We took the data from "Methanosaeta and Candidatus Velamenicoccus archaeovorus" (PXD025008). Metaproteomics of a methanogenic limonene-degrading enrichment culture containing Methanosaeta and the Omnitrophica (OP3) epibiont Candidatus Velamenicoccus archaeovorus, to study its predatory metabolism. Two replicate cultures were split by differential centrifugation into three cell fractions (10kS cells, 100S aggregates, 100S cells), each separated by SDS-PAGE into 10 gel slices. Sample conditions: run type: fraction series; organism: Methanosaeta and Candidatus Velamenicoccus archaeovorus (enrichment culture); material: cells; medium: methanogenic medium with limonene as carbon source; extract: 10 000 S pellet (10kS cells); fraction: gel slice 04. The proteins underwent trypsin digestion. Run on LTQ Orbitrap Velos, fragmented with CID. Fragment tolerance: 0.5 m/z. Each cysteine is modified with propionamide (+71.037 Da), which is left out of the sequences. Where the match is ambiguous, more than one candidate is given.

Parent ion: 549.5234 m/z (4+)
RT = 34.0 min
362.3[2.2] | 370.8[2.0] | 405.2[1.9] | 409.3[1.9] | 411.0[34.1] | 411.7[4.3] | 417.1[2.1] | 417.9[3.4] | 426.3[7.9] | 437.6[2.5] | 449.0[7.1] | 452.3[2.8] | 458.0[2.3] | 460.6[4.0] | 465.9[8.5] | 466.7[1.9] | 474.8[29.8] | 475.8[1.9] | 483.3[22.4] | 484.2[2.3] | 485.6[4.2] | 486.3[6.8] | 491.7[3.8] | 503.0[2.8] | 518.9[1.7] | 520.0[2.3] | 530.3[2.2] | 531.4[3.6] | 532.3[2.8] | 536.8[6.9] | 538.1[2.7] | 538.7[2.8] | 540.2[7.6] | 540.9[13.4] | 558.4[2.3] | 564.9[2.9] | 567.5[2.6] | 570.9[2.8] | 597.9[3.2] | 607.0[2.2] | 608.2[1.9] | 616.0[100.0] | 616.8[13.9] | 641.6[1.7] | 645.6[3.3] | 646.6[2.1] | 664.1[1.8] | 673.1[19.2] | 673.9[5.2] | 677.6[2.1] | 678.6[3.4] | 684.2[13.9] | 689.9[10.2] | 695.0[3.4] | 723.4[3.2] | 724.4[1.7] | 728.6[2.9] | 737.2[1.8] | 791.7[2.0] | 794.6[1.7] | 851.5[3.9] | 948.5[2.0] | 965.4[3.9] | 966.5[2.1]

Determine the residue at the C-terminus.
That is lysine (K).

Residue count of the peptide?
Residue count: 19.

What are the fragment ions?
y4 = 486.3, y9^2+ = 567.5, y10^2+ +P = 616.0, y10^3+ = 411.0, y11^2+ +N = 673.1, y17^3+ = 689.9, b7 = 723.4, b8 +Q = 851.5, b9 +N = 965.4, b9^2+ = 483.3, b7 isotope = 724.4, b9 isotope = 966.5

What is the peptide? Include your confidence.
GAQHITDQNPEDKFQPLEK (confident)

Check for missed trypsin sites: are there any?
Count: 1. Location: after K13.

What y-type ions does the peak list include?
y4, y9, y10, y11 and y17.